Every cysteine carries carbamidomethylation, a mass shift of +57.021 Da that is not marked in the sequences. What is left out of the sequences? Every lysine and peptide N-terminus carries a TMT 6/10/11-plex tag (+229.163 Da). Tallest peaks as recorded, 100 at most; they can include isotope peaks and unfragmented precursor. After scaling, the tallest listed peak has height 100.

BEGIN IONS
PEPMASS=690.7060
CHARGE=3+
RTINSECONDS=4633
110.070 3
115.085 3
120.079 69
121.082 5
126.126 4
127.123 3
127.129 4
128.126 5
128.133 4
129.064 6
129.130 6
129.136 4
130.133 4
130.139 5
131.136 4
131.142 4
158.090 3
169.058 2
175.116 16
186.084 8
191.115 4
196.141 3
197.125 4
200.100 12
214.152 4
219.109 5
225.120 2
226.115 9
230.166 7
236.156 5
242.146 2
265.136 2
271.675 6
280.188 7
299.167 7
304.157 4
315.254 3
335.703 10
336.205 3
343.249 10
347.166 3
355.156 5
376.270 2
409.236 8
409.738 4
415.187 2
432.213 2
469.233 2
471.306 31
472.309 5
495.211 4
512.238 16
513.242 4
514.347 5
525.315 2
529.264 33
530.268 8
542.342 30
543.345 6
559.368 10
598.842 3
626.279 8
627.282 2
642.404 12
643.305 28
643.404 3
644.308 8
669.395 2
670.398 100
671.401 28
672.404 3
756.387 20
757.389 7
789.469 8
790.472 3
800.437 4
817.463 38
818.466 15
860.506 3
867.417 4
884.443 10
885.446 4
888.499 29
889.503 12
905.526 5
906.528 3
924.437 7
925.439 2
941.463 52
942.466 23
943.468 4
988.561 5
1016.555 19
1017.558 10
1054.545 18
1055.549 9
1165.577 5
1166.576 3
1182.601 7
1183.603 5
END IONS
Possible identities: {"IQAQFAQLGQLNPQER": 0.99}
PTMs: only the fixed ones
Monoisotopic mass: 2069.1221 Da
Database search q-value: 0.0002
Neutral mass: 2069.096 Da
Stretches of unproven order: none
Peak annotations:
| m/z | ion |
|---|---|
| 175.116 | y1 |
| 304.157 | y2 |
| 432.213 | y3 |
| 529.264 | y4 |
| 265.136 | y4++ |
| 643.305 | y5 |
| 756.387 | y6 |
| 884.443 | y7 |
| 941.463 | y8 |
| 1054.545 | y9 |
| 1182.601 | y10 |
| 343.249 | b1 |
| 471.306 | b2 |
| 542.342 | b3 |
| 670.398 | b4 |
| 817.463 | b5 |
| 888.499 | b6 |
| 1016.555 | b7 |
| 158.090 | y1-NH3 |
| 415.187 | y3-NH3 |
| 512.238 | y4-NH3 |
| 626.279 | y5-NH3 |
| 867.417 | y7-NH3 |
| 924.437 | y8-NH3 |
| 1165.577 | y10-NH3 |
| 525.315 | b3-NH3 |
| 800.437 | b5-NH3 |
| 315.254 | a1 |
| 514.347 | a3 |
| 642.404 | a4 |
| 789.469 | a5 |
| 860.506 | a6 |
| 988.561 | a7 |
| 186.084 | int. GQ |
| 191.115 | int. FA-CO |
| 200.100 | int. QA |
| 214.152 | int. QL-CO |
| 219.109 | int. FA |
| 226.115 | int. PQ |
| 242.146 | int. QL |
| 299.167 | int. QLG |
| 347.166 | int. AQF |
| 355.156 | int. PQE |
| 120.079 | imm F |
| 230.166 | intact tag |
| 126.126 | reporter ion |
| 127.123 | reporter ion |
| 127.129 | reporter ion |
| 128.126 | reporter ion |
| 128.133 | reporter ion |
| 129.130 | reporter ion |
| 129.136 | reporter ion |
| 130.133 | reporter ion |
| 130.139 | reporter ion |
| 131.136 | reporter ion |
| 131.142 | reporter ion |
| 121.082 | imm F iso1 |
| 472.309 | b2 iso1 |
| 513.242 | y4-NH3 iso1 |
| 530.268 | y4 iso1 |
| 543.345 | b3 iso1 |
| 627.282 | y5-NH3 iso1 |
| 643.404 | a4 iso1 |
| 644.308 | y5 iso1 |
| 671.401 | b4 iso1 |
| 672.404 | b4 iso2 |
| 757.389 | y6 iso1 |
| 790.472 | a5 iso1 |
| 818.466 | b5 iso1 |
| 885.446 | y7 iso1 |
| 889.503 | b6 iso1 |
| 925.439 | y8-NH3 iso1 |
| 942.466 | y8 iso1 |
| 943.468 | y8 iso2 |
| 1017.558 | b7 iso1 |
| 1055.549 | y9 iso1 |
| 1166.576 | y10-NH3 iso1 |
| 1183.603 | y10 iso1 |

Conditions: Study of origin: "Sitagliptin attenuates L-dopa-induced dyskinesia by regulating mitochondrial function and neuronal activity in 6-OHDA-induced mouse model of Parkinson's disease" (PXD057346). Organism of origin: Mus musculus. Conditions of this sample: run type: fraction series; material: striatum; mixed conditions: vehicle + L-dopa and sitagliptin + L-dopa; fraction: fraction 11. Proteolysis: trypsin. MS2 spectra: HCD, acquired on Orbitrap Exploris 240.